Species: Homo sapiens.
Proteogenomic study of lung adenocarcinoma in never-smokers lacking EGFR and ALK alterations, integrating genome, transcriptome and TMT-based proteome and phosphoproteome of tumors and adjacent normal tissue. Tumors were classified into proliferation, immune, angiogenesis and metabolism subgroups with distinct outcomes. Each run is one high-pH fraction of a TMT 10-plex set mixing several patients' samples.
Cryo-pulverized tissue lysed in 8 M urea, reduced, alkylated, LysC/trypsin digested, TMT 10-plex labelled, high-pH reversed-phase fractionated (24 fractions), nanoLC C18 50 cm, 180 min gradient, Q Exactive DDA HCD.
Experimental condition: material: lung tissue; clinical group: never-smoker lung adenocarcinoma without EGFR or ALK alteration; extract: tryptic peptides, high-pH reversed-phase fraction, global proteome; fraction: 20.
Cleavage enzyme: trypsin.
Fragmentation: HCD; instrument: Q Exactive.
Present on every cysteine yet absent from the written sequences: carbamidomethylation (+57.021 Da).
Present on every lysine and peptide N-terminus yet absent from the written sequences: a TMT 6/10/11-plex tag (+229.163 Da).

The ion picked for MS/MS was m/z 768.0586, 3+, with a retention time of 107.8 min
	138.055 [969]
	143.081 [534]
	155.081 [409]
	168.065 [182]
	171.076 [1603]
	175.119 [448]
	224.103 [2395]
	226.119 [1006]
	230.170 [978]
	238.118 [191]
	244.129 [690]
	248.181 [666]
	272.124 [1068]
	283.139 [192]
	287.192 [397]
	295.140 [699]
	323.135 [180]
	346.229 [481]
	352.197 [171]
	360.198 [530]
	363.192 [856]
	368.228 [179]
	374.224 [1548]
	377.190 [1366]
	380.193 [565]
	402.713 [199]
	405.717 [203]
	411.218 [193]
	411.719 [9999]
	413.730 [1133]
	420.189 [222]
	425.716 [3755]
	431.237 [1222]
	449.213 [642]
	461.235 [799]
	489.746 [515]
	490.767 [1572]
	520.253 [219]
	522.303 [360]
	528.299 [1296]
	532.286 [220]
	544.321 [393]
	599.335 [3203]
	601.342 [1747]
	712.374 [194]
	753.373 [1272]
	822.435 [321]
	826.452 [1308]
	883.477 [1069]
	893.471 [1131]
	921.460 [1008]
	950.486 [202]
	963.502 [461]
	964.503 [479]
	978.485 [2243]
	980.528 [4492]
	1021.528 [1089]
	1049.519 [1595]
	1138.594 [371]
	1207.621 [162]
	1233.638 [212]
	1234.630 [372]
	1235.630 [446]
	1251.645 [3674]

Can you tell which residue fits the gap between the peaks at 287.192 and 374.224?
The gap equals 87.032 and corresponds to serine (S), which has a residue mass of 87.032.

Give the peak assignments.
175.119 is y1 +R, 360.198 is y3 +GQ, 431.237 is y4 +A, 544.321 is y5 +I, 601.342 is y6 +G, 826.452 is y8 +PQ, 413.730 is y8²⁺, 883.477 is y9 +G, 980.528 is y10 +P, 490.767 is y10²⁺, 1138.594 is y12 +GT, 287.192 is b1 +G, 374.224 is b2 +S, 528.299 is b4 +PG, 599.335 is b5 +A, 712.374 is y7-NH3, 963.502 is y10-NH3, 532.286 is y11-H2O²⁺, 753.373 is b7-H2O, 921.460 is b9-H2O, 978.485 is b10-H2O, 1049.519 is b11-H2O, 346.229 is a2, 155.081 is PG internal, 226.119 is PQ internal, 283.139 is GPQ internal, 380.193 is PGPQ internal, 230.170 is whole tag, 964.503 is y10-NH3 M+1

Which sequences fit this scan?
GSPGADGPAGAPGTPGPQGIAGQR (prob. 0.90)